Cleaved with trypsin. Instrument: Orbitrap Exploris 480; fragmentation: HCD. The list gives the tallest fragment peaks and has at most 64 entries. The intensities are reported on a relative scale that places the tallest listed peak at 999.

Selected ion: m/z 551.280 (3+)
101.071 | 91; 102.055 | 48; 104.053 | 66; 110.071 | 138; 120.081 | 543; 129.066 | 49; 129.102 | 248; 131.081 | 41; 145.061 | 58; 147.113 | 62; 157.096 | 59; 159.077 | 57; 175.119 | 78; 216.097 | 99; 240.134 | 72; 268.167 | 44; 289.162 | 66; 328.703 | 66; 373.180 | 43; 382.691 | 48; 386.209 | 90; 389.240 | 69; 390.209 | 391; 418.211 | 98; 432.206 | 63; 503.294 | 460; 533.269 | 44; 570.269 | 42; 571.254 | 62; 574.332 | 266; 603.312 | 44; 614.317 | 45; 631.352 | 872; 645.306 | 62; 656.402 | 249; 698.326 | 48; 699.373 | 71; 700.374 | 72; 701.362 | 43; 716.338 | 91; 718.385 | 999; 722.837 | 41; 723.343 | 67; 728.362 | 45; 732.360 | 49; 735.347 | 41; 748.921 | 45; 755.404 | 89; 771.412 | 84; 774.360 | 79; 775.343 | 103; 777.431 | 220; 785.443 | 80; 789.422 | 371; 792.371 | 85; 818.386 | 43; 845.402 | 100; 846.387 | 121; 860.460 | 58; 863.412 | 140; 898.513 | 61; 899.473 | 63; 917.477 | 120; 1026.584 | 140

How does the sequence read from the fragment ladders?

Converting the precursor at m/z 551.280 (3+) to neutral mass gives 1650.818 Da.

y series from the C-terminal end, starting value H2O + H+ (19.018):
y1 175.119: +156.101 = R
y2 289.162: +114.043 = N
y3 390.209: +101.047 = T
y4 503.294: +113.085 = L/I
y5 574.332: +71.038 = A
y6 631.352: +57.020 = G
y7 718.385: +87.033 = S
y8 789.422: +71.037 = A
y9 860.460: +71.038 = A
y10 917.477: +57.017 = G
Step from the final y ion to the whole peptide (MH+): 734.35 = a gap of unknown composition

b series from the N-terminal end, starting value H+ (1.007):
b(n) 735.347: +734.340 = a gap of unknown composition
b(n) 792.371: +57.024 = G
b(n) 863.412: +71.041 = A

These steps get as far as (734.340 Da)GAASGALTNR, leaving the gaps open. Mass does not tell L from I, so L stands for either.

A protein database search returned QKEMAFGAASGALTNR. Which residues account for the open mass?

734.340 = QKEMAF (calculated 734.342)
Its calculated mass is 1650.815 Da, and the precursor gives 1650.818.

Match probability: 0.99
Matched peaks:
m/z 718.385: y7
m/z 631.352: y6
m/z 120.081: b2-H2O(2+)
m/z 503.294: y4
m/z 390.209: y3
m/z 789.422: y8
m/z 574.332: y5
m/z 863.412: b8
m/z 846.387: b8-NH3
m/z 917.477: y10
m/z 775.343: b7-NH3
m/z 845.402: b8-H2O
m/z 216.097: TN internal
m/z 101.071: a1
m/z 792.371: b7
m/z 771.412: y8-H2O
m/z 774.360: b7-H2O
m/z 175.119: y1
m/z 240.134: b2-NH3
m/z 700.374: y7-H2O
m/z 104.053: immonium M
m/z 289.162: y2
m/z 432.206: b8(2+)
m/z 899.473: y10-H2O
m/z 571.254: b5-NH3
m/z 145.061: SG internal
m/z 860.460: y9
m/z 159.077: AS internal
m/z 129.066: GA internal
m/z 102.055: immonium E
m/z 701.362: y7-NH3
m/z 373.180: y3-NH3
m/z 570.269: b5-H2O
m/z 735.347: b6
m/z 131.081: AS-CO internal
Probably mixed in: VGVDQKGAIEPAVLEK (3+), giving y1 147.113, b2 157.096, y3 389.240, y6 656.402, b8 755.404, y7 785.443, y10 1026.584